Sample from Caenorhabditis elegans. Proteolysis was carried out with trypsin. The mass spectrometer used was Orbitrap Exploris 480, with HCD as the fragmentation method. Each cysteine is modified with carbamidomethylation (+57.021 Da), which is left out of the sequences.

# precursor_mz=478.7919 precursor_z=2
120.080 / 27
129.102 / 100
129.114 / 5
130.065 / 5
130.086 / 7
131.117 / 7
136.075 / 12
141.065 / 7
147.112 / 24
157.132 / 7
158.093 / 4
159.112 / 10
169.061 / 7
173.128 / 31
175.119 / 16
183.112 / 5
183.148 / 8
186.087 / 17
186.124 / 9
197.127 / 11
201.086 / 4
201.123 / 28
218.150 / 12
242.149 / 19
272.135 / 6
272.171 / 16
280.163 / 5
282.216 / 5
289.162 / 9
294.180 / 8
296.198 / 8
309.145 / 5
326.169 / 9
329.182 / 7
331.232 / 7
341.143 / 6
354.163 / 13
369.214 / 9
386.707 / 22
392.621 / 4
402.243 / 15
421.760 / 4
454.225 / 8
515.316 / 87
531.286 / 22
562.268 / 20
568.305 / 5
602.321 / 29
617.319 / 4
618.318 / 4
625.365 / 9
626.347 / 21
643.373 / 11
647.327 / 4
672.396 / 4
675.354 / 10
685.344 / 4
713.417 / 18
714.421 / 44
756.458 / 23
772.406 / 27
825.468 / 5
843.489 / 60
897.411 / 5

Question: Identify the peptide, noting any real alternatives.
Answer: ISLQPSIAK
P(correct): 0.99
Other candidates: none

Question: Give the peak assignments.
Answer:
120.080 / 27 unassigned
129.102 / 100 y1-H2O
129.114 / 5 unassigned
130.065 / 5 unassigned
130.086 / 7 y1-NH3
131.117 / 7 unassigned
136.075 / 12 unassigned
141.065 / 7 unassigned
147.112 / 24 y1
157.132 / 7 unassigned
158.093 / 4 unassigned
159.112 / 10 unassigned
169.061 / 7 unassigned
173.128 / 31 a2
175.119 / 16 unassigned
183.112 / 5 b2-H2O
183.148 / 8 unassigned
186.087 / 17 unassigned
186.124 / 9 unassigned
197.127 / 11 unassigned
201.086 / 4 unassigned
201.123 / 28 b2
218.150 / 12 y2
242.149 / 19 unassigned
272.135 / 6 unassigned
272.171 / 16 unassigned
280.163 / 5 unassigned
282.216 / 5 unassigned
289.162 / 9 unassigned
294.180 / 8 unassigned
296.198 / 8 b3-H2O
309.145 / 5 unassigned
326.169 / 9 unassigned
329.182 / 7 internal SLQ
331.232 / 7 y3
341.143 / 6 unassigned
354.163 / 13 unassigned
369.214 / 9 internal PSIA
386.707 / 22 unassigned
392.621 / 4 unassigned
402.243 / 15 unassigned
421.760 / 4 unassigned
454.225 / 8 unassigned
515.316 / 87 y5
531.286 / 22 unassigned
562.268 / 20 unassigned
568.305 / 5 unassigned
602.321 / 29 unassigned
617.319 / 4 unassigned
618.318 / 4 unassigned
625.365 / 9 y6-H2O
626.347 / 21 b6
643.373 / 11 y6
647.327 / 4 unassigned
672.396 / 4 unassigned
675.354 / 10 unassigned
685.344 / 4 unassigned
713.417 / 18 unassigned
714.421 / 44 unassigned
756.458 / 23 y7
772.406 / 27 unassigned
825.468 / 5 unassigned
843.489 / 60 y8
897.411 / 5 unassigned

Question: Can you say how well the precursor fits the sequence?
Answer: Error -1.0 ppm vs. calculated m/z 478.7924.

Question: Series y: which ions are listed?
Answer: y1, y2, y3, y5, y6, y7 and y8.

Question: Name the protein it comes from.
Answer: PSP proline-rich domain-containing protein (sftb-2, O16997), residues 154 to 162.

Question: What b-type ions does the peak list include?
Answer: b2 and b6.